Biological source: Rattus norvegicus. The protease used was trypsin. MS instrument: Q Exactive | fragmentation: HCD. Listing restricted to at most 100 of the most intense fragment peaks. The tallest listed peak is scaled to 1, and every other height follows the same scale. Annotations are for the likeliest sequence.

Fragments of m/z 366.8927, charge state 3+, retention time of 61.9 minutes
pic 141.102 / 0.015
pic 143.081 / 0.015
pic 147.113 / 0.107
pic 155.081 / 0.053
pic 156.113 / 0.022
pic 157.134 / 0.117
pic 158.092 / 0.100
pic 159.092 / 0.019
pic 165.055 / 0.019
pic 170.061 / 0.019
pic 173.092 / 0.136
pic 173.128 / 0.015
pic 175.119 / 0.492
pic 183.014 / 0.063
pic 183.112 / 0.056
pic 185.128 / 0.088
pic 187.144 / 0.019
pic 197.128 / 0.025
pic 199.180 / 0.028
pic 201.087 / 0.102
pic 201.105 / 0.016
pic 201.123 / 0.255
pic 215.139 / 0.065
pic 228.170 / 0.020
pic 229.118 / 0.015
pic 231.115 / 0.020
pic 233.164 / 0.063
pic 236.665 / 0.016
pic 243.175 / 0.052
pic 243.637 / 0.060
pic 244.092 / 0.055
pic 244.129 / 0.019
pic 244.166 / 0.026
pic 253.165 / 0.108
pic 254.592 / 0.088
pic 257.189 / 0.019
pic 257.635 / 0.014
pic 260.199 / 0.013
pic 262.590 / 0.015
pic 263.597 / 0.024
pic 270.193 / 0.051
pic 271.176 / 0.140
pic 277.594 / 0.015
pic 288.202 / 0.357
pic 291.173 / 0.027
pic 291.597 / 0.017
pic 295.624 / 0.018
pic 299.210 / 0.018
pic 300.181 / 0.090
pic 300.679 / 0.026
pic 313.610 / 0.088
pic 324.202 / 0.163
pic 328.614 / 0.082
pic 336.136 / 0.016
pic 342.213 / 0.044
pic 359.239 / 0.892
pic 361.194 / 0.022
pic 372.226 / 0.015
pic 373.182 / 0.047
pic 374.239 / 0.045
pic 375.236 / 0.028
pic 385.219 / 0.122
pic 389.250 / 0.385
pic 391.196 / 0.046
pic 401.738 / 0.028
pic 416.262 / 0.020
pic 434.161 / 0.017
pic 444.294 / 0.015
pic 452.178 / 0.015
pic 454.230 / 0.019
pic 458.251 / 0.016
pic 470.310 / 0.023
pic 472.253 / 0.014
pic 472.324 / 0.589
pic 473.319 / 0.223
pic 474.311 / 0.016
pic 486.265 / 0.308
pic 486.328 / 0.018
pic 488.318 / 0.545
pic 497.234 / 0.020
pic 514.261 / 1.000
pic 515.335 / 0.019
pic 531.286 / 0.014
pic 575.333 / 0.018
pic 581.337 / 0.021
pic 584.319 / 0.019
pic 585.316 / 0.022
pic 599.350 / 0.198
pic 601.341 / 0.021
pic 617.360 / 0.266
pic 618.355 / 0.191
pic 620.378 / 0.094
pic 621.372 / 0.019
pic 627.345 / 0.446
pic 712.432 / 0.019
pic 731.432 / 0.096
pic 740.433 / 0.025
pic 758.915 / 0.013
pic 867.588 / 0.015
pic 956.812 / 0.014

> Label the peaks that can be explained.
175.119 (y1); 288.202 (y2); 359.239 (y3); 472.324 (y4); 236.665 (y4(2+)); 270.193 (b2); 385.219 (b3); 514.261 (b4); 257.635 (b4(2+)); 627.345 (b5); 740.433 (b6); 158.092 (y1-17); 271.176 (y2-17); 342.213 (y3-17); 253.165 (b2-17); 497.234 (b4-17); 486.265 (a4); 599.350 (a5); 712.432 (a6); 157.134 (internal LA-28); 185.128 (internal LA)

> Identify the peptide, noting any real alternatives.
LRDEILALR (confidence 99%)

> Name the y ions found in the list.
y1, y2, y3 and y4.

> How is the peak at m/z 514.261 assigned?
The peak at m/z 514.261 is the ion b4, which here means the first 4 residues (LRDE), charge 1+.

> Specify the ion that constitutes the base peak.
The peak at m/z 514.261 belongs to b4, i.e. the first 4 residues (LRDE), charge 1+.